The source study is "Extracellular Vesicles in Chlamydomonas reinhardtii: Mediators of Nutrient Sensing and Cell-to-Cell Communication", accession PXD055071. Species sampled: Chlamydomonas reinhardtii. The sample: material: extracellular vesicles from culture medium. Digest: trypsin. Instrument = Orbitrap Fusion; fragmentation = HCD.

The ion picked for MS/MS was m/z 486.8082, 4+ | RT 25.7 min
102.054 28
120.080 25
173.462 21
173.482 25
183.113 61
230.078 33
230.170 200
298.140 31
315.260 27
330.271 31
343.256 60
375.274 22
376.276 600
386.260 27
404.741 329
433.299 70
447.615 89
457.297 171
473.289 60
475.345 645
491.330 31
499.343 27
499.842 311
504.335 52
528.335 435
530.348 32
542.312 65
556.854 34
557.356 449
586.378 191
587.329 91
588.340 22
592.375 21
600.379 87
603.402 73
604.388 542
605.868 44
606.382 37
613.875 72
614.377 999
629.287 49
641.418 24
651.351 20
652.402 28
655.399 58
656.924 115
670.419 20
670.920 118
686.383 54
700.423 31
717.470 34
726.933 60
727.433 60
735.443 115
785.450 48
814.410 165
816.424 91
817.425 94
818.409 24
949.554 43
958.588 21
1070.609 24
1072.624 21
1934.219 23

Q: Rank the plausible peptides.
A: [TMT6plex]-LNALK[TMT6plex]DNIEVK[TMT6plex]
Confidence in the match: 99%

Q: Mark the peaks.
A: imm(E) at 102.054 | int. DN at 230.078 | whole tag at 230.170 | a1 at 315.260 | b1 at 343.256 | y1 at 376.276 | b2 at 457.297 | int. K[TMT6plex]D at 473.289 | y2 at 475.345 | b5-NH3²⁺ at 491.330 | b5²⁺ at 499.842 | b3 at 528.335 | b6²⁺ at 557.356 | y3-H2O at 586.378 | y3 at 604.388 | b7-NH3²⁺ at 605.868 | b7²⁺ at 614.377 | b4 at 641.418 | y7²⁺ at 652.402 | b8²⁺ at 670.920 | int. LK[TMT6plex]DN at 700.423 | y4 at 717.470 | b9-NH3²⁺ at 726.933 | b9-NH3²⁺ M+1 at 727.433 | b9²⁺ at 735.443

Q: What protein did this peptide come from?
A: Calcium-transporting ATPase (CHLRE_02g145100v5, A0A2K3E3U6), residues 157 to 167.

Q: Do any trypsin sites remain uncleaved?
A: 1, on the C-terminal side of K5.

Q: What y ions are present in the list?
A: y1, y2, y3, y4 and y7.